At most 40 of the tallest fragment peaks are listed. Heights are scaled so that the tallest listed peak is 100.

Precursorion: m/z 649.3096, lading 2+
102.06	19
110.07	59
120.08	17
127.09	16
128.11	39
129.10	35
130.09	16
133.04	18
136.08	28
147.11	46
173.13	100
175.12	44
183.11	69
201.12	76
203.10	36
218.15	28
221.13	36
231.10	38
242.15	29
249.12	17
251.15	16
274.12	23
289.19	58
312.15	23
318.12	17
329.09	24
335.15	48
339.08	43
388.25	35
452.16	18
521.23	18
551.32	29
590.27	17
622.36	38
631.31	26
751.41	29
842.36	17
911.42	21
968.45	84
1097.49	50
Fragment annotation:
  147.11 y1
  218.15 y2
  289.19 y3
  388.25 y4
  551.32 y5
  622.36 y6
  911.42 y8
  968.45 y9
  1097.49 y10
  201.12 b2
  129.10 y1-H2O
  130.09 y1-NH3
  183.11 b2-H2O
  312.15 b3-H2O
  173.13 a2
  203.10 int(TE-CO)
  231.10 int(TE)
  242.15 int(VAA)
  102.06 Imm-E
  133.04 Imm-C(cam)
  136.08 Imm-Y
Likeliest peptide: VTEGC(+57.02)EAYVAAK
Confidence: confident
Mods: carbamidomethylation on C5; Monoisotopic mass: 1296.6020 Da; Explained intensity: 63%; Bond coverage: 9 of 11; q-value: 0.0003; Measured neutral mass: 1296.605 Da

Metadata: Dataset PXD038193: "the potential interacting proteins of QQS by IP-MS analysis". Organism(s): Arabidopsis thaliana. The sample: material: anthers; time: flower stage 12-15; genotype: QQS overexpression (35S:QQS-Flag); extract: anti-FLAG immunoprecipitation. Digestion protease: trypsin. Which instrument and fragmentation? LTQ and HCD.